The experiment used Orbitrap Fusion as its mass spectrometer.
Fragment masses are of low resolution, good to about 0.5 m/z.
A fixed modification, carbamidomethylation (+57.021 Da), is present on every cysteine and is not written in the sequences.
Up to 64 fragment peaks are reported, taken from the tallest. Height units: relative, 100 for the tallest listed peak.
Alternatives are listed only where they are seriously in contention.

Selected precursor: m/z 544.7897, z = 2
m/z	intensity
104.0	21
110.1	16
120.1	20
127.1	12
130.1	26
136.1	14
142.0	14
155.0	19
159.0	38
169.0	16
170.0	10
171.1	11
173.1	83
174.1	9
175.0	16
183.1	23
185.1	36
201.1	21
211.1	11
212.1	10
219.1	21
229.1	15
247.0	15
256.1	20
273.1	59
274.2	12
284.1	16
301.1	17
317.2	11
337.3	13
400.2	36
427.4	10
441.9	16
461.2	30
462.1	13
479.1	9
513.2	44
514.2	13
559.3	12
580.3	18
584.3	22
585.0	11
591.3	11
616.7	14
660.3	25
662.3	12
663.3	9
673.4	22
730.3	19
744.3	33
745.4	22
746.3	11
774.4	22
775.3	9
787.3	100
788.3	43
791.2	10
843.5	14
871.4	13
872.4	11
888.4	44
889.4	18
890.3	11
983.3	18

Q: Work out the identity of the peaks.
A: y1 +R(+10.01) (185.1), y3 +SQ (400.2), y4 +I (513.2), y5 +F (660.3), y6 +N (774.4), y7 +N (888.4), b2 +SL (201.1), y7-NH3 (871.4), b2-H2O (183.1), b5-NH3 (559.3), a2 (173.1), F immonium (120.1), y4 M+1 (514.2), y6 M+1 (775.3), y7 M+1 (889.4)

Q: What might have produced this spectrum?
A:
1. SLNNFISQR(+10.01), probability 99%

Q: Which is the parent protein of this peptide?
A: Mitotic spindle assembly checkpoint protein MAD1 (MAD1L1, Q9Y6D9), residues 16 to 24.